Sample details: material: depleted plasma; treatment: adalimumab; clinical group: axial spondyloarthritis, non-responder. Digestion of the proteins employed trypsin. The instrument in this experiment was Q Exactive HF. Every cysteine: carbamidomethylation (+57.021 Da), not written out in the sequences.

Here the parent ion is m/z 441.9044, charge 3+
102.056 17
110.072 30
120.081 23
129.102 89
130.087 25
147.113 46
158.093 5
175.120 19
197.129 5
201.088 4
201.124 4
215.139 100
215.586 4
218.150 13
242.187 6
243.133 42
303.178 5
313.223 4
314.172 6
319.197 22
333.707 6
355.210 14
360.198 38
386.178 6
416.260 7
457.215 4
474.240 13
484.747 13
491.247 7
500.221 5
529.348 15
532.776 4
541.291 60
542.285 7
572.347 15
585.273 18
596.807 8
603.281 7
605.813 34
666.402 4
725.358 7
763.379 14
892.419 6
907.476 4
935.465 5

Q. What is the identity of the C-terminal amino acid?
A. The residue is lysine (K).

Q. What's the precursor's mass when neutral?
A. Mass (neutral) 1322.691 Da, computed as (m/z − 1.00728) × 3.

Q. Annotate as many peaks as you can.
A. 102.06 Imm-E; 110.07 Imm-H; 129.10 y_1-H2O; 130.09 y_1-NH3; 147.11 y_1; 201.12 y_2-NH3; 215.14 a_2; 218.15 y_2; 243.13 b_2; 319.20 y_3; 484.75 y_9(2+); 491.25 y_5; 532.78 y_10-NH3(2+); 541.29 y_10(2+); 596.81 y_11-H2O(2+); 605.81 y_11(2+); 725.36 y_7

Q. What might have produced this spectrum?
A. LELSRPHGDTAK, firm

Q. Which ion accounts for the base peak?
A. The ion a_2 accounts for m/z 215.139: the first 2 residues (LE), charge 1+, minus CO.